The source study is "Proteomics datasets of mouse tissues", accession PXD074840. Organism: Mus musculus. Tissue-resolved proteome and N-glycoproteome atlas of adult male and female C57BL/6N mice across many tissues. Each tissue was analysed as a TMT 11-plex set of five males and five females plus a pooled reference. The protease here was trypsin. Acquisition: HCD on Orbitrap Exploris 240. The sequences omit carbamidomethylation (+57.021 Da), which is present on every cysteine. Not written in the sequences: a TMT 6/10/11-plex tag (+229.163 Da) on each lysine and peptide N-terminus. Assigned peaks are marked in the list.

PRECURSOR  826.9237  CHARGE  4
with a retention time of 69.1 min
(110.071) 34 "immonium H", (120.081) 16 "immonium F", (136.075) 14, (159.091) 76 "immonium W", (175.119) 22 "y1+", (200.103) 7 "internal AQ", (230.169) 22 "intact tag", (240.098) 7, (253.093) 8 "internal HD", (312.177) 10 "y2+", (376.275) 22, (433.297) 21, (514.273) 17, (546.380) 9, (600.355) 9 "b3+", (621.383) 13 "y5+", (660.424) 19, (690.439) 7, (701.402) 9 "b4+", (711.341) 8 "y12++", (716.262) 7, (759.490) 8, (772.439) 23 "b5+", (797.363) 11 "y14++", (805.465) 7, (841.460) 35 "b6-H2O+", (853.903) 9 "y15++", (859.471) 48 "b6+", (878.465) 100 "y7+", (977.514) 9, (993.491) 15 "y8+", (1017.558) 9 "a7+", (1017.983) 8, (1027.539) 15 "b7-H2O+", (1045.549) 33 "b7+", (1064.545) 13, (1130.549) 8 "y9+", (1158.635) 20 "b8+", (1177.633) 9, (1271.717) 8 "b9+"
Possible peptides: {"LQETASWLLAQQLGDGSFHDPCPVIHR": 0.99}
PTMs: only the fixed ones; Chemical formula: C144[13C]4H227N40[15N]O43S; Calculated mass: 3303.6662 Da; Precursor error: -0.1 ppm; Matched intensity: 76%; Bond coverage: 16 of 26; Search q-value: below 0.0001; Neutral mass: 3303.666 Da; Order taken from the database: L1-E3, A10-Q12, G14-D15, G16-F18, P21-C22, P23-I25
Apparently also in the isolation window: YIALDGDSLSTEDLVNLGK [z=3] - y1+ 376.275, y2+ 433.297, y3+ 546.380, y4+ 660.424, b4+ 690.439, y5+ 759.490, b5+ 805.465, b7+ 977.514, b8+ 1064.545, b9+ 1177.633